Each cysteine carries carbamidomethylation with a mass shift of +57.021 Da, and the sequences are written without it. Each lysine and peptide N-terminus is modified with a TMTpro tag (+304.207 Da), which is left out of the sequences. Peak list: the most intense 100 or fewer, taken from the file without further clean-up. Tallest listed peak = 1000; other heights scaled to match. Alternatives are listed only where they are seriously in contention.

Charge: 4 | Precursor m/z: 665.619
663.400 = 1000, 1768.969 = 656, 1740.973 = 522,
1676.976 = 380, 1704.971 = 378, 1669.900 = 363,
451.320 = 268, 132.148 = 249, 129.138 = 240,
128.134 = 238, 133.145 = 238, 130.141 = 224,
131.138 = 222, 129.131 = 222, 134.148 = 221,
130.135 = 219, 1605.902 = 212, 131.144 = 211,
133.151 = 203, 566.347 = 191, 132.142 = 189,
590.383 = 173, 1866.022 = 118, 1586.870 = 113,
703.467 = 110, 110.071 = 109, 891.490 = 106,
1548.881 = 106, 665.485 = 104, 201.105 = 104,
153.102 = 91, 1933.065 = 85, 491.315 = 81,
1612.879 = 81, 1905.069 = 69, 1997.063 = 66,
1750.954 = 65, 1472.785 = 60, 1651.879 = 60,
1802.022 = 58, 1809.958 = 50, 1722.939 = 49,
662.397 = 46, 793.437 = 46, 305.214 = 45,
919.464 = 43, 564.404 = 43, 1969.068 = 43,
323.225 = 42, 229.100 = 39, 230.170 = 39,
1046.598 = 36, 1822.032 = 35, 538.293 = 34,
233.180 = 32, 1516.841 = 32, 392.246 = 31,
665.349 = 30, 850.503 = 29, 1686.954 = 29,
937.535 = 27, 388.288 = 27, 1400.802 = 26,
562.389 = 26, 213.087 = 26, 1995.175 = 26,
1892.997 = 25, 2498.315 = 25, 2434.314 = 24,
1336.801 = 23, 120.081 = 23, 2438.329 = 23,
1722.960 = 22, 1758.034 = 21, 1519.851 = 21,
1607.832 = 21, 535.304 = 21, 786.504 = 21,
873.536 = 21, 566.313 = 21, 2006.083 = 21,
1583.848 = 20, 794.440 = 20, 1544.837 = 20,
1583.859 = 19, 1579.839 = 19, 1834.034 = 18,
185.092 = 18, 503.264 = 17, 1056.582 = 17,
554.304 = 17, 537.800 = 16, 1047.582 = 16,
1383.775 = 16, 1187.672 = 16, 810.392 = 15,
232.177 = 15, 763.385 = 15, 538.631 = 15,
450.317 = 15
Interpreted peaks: 451.320: y1 | 566.347: y2 | 663.400: y3 | 891.490: y5 | 1047.582: y7 | 1472.785: y11 | 793.437: y12²⁺ | 1722.939: y13 | 1809.958: y14 | 392.246: b1 | 491.315: b2 | 590.383: b3 | 703.467: b4 | 850.503: b5 | 937.535: b6 | 537.800: b7²⁺ | 1187.672: b8 | 1400.802: b10 | 1612.879: b12 | 538.293: b12³⁺ | 1669.900: b13 | 1768.969: b14 | 1866.022: b15 | 1997.063: b16 | 1892.997: y15-CH4SO | 2006.083: y16-CH4SO | 786.504: b5-CH4SO | 873.536: b6-CH4SO | 1056.582: b7-H2O | 1336.801: b10-CH4SO | 1383.775: b10-NH3 | 1548.881: b12-CH4SO | 1605.902: b13-CH4SO | 1651.879: b13-H2O | 1704.971: b14-CH4SO | 1750.954: b14-H2O | 1802.022: b15-CH4SO | 1933.065: b16-CH4SO | 562.389: a3 | 1740.973: a14 | 1969.068: a16 | 185.092: internal PD-CO | 201.105: internal PM-CO | 213.087: internal PD | 229.100: internal PM | 110.071: Imm-H | 305.214: whole tag | 128.134: tag reporter | 129.131: tag reporter | 129.138: tag reporter | 130.135: tag reporter | 130.141: tag reporter | 131.138: tag reporter | 131.144: tag reporter | 132.142: tag reporter | 132.148: tag reporter | 133.145: tag reporter | 133.151: tag reporter | 134.148: tag reporter | 538.631: b12³⁺ 13C
Match: SVVLM(+15.99)SHLGRPDGVPMPDK, secure
Chemical formula: C104[13C]14H197N27[15N]4O33S2
Monoisotopic mass: 2658.4483 Da
Bonds covered: 16 of 18
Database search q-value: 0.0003
From protein: Phosphoglycerate kinase 1 (Pgk1, P16617)
Observed mass: 2658.447 Da

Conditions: The sample material stems from Rattus norvegicus. Conditions of this sample: material: hippocampus; time: aged (70 weeks old at start); tmt mix: ethanol gavage and water gavage rats; fraction: 13. Digestion was done with trypsin. Analysis was carried out on Q Exactive HF.